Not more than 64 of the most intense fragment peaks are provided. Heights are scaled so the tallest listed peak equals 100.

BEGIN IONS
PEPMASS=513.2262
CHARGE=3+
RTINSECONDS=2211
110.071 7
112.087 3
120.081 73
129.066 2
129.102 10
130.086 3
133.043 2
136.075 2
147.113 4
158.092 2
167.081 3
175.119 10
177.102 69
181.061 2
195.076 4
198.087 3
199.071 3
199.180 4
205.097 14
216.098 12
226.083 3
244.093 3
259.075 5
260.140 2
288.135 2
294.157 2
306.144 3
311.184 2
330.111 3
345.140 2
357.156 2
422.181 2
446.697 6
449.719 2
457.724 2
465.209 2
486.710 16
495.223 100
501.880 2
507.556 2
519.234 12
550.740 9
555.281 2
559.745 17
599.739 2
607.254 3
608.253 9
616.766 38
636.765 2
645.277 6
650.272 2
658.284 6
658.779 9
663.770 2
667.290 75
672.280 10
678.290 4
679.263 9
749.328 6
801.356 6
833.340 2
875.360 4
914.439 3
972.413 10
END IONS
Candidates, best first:
1. GFTNEPGRC[Carbamidomethyl]PSC[Carbamidomethyl]R (prob. 99%)
Elemental formula: C61H96N22O21S2 | Theoretical neutral mass: 1536.6562 Da | Precursor mass error: +0.4 ppm | Intensity explained: 82% | Backbone bonds with an ion: 9 of 12 | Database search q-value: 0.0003
Labelled peaks: 495.223 y8(2+) | 667.290 y11(2+) | 120.081 imm(F) | 177.102 a2 | 616.766 y10(2+) | 559.745 y9(2+) | 486.710 y8-NH3(2+) | 205.097 b2 | 216.098 internal TN | 519.234 y4 | 972.413 y8-NH3 | 175.119 y1 | 550.740 y9-H2O(2+) | 658.779 y11-NH3(2+) | 608.253 y10-NH3(2+) | 679.263 y5 | 446.697 y7(2+) | 658.284 y11-H2O(2+) | 875.360 y7-NH3 | 198.087 internal TN-H2O | 112.087 imm(R-NH3) | 244.093 internal NE | 306.144 b3 | 226.083 internal NE-H2O | 345.140 internal TNE | 288.135 b3-H2O | 311.184 internal PGR | 133.043 imm(C(cam)) | 422.181 y3 | 507.556 p-NH3(3+) | 158.092 y1-NH3

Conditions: Proteolysis was carried out with trypsin. Spectra from Orbitrap Exploris 480, fragmentation method HCD.